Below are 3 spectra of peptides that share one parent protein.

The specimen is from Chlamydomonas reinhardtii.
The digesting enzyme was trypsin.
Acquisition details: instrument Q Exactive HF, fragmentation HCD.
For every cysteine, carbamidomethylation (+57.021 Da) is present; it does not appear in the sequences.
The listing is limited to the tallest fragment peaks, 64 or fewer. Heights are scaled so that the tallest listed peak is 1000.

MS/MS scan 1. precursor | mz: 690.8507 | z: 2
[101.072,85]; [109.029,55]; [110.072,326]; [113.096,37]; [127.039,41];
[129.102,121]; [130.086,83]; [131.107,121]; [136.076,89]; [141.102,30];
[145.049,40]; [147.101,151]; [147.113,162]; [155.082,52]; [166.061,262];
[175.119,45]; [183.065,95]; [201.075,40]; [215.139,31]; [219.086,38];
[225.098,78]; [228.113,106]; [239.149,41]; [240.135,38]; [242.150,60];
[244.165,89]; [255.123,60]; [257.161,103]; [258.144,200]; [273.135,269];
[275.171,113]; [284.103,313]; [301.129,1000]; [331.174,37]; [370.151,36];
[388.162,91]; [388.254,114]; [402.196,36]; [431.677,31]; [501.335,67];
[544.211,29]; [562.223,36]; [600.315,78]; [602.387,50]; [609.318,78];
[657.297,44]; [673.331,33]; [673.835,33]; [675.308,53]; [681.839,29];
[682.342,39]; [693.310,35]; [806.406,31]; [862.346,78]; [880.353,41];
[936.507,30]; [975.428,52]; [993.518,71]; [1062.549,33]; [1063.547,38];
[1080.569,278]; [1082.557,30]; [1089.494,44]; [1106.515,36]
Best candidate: YHSGGGGYTLLQK, probability 99%
Marked peaks: 301.129 [b2] | 110.072 [immonium H] | 1080.569 [y11] | 273.135 [a2] | 258.144 [y2-NH3] | 147.113 [y1] | 129.102 [y1-H2O] | 388.254 [y3] | 275.171 [y2] | 257.161 [y2-H2O] | 388.162 [b3] | 136.076 [immonium Y] | 101.072 [immonium Q] | 130.086 [y1-NH3] | 600.315 [y12-H2O 2+] | 225.098 [int(HS)] | 609.318 [y12 2+] | 862.346 [b9-H2O] | 501.335 [y4] | 242.150 [int(LQ)] | 975.428 [b10-H2O] | 602.387 [y5] | 880.353 [b9] | 682.342 [precursor-NH3 2+] | 1063.547 [y11-NH3] | 370.151 [b3-H2O] | 1106.515 [b11] | 1062.549 [y11-H2O] | 431.677 [b9-H2O 2+] | 215.139 [int(TL)] | 936.507 [y9] | 681.839 [precursor-H2O 2+]

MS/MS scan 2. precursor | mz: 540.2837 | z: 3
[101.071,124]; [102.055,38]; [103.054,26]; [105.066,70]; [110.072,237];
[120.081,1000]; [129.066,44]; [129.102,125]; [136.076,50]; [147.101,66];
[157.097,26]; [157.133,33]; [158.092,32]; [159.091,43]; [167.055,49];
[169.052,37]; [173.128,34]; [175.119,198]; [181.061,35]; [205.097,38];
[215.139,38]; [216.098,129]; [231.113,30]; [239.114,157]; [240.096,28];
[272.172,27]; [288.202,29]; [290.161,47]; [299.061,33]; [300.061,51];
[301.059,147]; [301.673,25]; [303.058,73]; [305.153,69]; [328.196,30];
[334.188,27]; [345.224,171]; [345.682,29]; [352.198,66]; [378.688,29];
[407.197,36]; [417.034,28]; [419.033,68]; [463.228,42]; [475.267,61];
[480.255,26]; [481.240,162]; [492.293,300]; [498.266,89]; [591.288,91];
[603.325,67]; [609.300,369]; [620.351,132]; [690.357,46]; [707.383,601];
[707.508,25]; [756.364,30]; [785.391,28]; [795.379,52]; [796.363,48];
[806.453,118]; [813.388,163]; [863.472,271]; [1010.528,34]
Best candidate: HTLEQFGVSQFGIR, probability 99%
Marked peaks: 120.081 [immonium F] | 707.383 [y6] | 609.300 [b5] | 492.293 [y4] | 863.472 [y8] | 110.072 [immonium H] | 175.119 [y1] | 345.224 [y3] | 813.388 [b7] | 481.240 [b4] | 239.114 [b2] | 620.351 [y5] | 216.098 [int(SQ)] | 129.102 [int(GV-CO)] | 101.071 [immonium Q] | 806.453 [y7] | 591.288 [b5-H2O] | 305.153 [b5 2+] | 603.325 [y5-NH3] | 352.198 [b3] | 475.267 [y4-NH3] | 795.379 [b7-H2O] | 796.363 [b7-NH3] | 690.357 [y6-NH3] | 463.228 [b4-H2O] | 215.139 [int(TL)] | 102.055 [immonium E] | 205.097 [int(FG)] | 407.197 [b7 2+] | 158.092 [y1-NH3] | 756.364 [b6] | 328.196 [y3-NH3] | 345.682 [y6-NH3 2+] | 378.688 [b6 2+] | 288.202 [y2] | 785.391 [a7] | 334.188 [b3-H2O] | 157.097 [int(GV)]

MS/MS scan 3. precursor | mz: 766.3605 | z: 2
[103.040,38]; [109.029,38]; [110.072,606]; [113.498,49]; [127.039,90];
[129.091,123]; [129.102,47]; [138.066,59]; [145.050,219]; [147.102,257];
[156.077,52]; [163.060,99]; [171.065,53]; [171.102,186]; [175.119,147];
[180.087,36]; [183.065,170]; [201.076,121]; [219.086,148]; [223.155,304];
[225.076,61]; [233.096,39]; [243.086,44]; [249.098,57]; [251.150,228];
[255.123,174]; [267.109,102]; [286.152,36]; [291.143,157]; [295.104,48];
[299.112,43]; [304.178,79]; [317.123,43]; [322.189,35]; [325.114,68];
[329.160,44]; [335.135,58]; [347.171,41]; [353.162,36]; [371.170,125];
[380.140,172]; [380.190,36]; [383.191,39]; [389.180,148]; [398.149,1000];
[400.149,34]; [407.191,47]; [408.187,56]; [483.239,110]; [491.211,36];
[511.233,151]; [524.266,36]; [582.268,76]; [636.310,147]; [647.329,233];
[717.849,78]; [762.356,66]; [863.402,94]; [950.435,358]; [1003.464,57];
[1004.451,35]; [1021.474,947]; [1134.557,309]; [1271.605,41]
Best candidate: MEHIASTDCALQR, probability 90%
Marked peaks: 398.149 [b3] | 1021.474 [y9] | 110.072 [immonium H] | 950.435 [y8] | 1134.557 [y10] | 223.155 [int(HI-CO)] | 647.329 [y5] | 251.150 [int(HI)] | 380.140 [b3-H2O] | 511.233 [b4] | 636.310 [y11 2+] | 175.119 [y1] | 483.239 [a4] | 267.109 [int(EH)] | 863.402 [y7] | 582.268 [b5] | 762.356 [y6] | 249.098 [int(EH-H2O)] | 1003.464 [y9-H2O] | 1271.605 [y11] | 233.096 [a2] | 380.190 [int(EHI)] | 286.152 [y2-NH3] | 322.189 [int(HIA)] | 1004.451 [y9-NH3]

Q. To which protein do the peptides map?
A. Uncharacterized protein (CHLRE_12g509100v5, A8IKF1).

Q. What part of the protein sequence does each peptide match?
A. YHSGGGGYTLLQK (59-71), MEHIASTDCALQR (116-128), HTLEQFGVSQFGIR (137-150).

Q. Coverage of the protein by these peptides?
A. Sequence coverage: 40/159 residues, 25%.